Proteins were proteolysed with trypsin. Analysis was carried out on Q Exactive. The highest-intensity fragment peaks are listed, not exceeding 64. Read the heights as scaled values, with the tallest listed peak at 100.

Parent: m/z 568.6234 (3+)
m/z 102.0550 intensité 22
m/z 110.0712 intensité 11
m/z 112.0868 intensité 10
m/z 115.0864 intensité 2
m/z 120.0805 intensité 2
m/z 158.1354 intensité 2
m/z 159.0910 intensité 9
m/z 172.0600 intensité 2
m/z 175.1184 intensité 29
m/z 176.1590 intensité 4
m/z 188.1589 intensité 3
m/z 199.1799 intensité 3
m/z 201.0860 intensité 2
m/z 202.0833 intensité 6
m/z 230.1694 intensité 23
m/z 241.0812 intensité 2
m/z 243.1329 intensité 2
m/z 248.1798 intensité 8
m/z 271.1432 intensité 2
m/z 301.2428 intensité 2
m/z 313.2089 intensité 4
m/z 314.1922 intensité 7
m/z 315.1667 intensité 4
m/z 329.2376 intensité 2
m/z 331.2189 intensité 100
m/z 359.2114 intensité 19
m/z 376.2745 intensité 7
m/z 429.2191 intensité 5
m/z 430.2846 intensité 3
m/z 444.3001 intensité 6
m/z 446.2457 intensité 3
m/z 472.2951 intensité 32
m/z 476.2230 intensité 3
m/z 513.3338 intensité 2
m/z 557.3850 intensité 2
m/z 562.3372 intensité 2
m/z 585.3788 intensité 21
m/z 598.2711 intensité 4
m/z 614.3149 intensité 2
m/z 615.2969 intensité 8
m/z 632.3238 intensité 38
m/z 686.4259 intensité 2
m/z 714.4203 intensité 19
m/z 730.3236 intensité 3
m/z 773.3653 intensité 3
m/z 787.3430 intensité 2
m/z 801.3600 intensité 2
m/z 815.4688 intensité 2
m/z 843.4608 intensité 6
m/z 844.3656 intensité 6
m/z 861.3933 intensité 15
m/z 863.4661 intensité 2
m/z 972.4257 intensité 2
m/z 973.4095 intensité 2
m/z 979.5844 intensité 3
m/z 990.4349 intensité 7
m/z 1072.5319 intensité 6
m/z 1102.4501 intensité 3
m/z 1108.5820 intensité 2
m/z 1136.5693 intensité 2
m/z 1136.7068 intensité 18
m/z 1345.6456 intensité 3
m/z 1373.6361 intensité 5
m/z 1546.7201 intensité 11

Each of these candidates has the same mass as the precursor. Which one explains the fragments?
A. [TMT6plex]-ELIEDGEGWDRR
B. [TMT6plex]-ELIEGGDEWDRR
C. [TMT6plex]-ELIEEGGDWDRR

Select C ([TMT6plex]-ELIEEGGDWDRR). Ion types: b and y; matched: 12 for A, 12 for B and 14 for C.

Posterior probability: 99%
Annotation: 102.0550 immonium E, 112.0868 immonium R-NH3, 159.0910 immonium W, 175.1184 y1, 230.1694 cleaved tag, 243.1329 internal IE, 313.2089 y2-H2O, 314.1922 y2-NH3, 331.2189 y2, 359.2114 b1, 429.2191 y3-NH3, 444.3001 a2, 446.2457 y3, 472.2951 b2, 557.3850 a3, 585.3788 b3, 614.3149 y4-H2O, 615.2969 y4-NH3, 632.3238 y4, 686.4259 a4, 714.4203 b4, 730.3236 y5-NH3, 787.3430 y6-NH3, 815.4688 a5, 843.4608 b5, 844.3656 y7-NH3, 861.3933 y7, 972.4257 y8-H2O, 973.4095 y8-NH3, 990.4349 y8, 1072.5319 b8, 1102.4501 y9-NH3, 1345.6456 y11, 1373.6361 b10